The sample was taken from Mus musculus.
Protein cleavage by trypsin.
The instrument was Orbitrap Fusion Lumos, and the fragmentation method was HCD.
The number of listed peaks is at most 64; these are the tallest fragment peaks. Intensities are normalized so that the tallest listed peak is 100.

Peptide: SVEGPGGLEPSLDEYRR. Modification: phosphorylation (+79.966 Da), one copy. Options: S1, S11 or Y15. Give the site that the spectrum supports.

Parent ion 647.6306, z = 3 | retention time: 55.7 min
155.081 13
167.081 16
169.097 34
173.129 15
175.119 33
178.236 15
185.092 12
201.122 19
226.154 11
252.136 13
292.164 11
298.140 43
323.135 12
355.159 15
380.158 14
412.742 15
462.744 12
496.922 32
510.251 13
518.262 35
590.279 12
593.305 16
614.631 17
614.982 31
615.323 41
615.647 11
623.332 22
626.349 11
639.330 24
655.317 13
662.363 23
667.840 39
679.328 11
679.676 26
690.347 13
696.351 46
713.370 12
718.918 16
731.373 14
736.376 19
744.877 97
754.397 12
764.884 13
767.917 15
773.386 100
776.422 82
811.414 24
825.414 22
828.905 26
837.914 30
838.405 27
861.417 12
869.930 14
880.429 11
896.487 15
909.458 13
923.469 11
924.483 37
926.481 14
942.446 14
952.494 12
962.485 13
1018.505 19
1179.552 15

Placement on S1 fits y12(2+) at 696.351, y13(2+) at 744.877 and y14(2+) at 773.386; placement on S11 does not. The ion evidence from y12(2+) at 696.351, y13(2+) at 744.877 and y14(2+) at 773.386 matches a modified S1 and not a modification on Y15. Site = S1; peptide = S[+79.9663]VEGPGGLEPSLDEYRR.

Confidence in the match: secure
Marked peaks: int GP = 155.081; int PS-H2O = 167.081; b2-H3PO4 = 169.097; int SL-CO = 173.129; y1 = 175.119; int PS = 185.092; int SL = 201.122; b3-H3PO4 = 298.140; b4-H3PO4 = 355.159; y8(2+) = 518.262; y4 = 623.332; y10(2+) = 639.330; y11(2+) = 667.840; y12(2+) = 696.351; y13(2+) = 744.877; y14(2+) = 773.386; y15-H2O(2+) = 828.905; y15(2+) = 837.914; y8-NH3 = 1018.505